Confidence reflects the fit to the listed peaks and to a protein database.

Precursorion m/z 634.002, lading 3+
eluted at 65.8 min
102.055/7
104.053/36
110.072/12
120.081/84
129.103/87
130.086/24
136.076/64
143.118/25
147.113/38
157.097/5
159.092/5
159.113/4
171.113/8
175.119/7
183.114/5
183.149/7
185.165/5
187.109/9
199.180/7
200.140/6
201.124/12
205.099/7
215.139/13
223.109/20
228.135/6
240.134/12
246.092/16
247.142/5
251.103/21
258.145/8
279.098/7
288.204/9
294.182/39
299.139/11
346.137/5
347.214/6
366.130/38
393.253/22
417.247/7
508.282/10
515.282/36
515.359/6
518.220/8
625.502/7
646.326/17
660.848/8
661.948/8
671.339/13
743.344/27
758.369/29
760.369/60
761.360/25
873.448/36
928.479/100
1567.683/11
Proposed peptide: KVESAMNLVGLSYDVFK (very strong)
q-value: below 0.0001; Precursor neutral mass: 1898.984 Da; Stretches of unproven order: K1-A5, G10-L11
Fragment assignments:
147.113,y(1) +K
294.182,y(2) +F
393.253,y(3) +V
508.282,y(4) +D
671.339,y(5) +Y
758.369,y(6) +S
928.479,y(8) +GL
515.282,b(5)
258.145,b(5)^2
646.326,b(6) +M
760.369,b(7) +N
873.448,b(8) +L
129.103,y(1)-H2O
130.086,y(1)-NH3
743.344,b(7)-NH3
143.118,int(GL-CO)
157.097,int(VG)
171.113,int(GL)
183.114,int(LS-H2O)
200.140,int(NL-CO)
201.124,int(LS)
223.109,int(SY-CO)
228.135,int(NL)
246.092,int(MN)
247.142,int(VF)
251.103,int(SY)
279.098,int(YD)
366.130,int(SYD)
102.055,imm E
104.053,imm M
120.081,imm F
136.076,imm Y

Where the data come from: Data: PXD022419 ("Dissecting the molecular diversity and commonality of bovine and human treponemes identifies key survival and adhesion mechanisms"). Conditions of this sample: material: cell pellet. Protease: trypsin. Mass spectrometer: Q Exactive.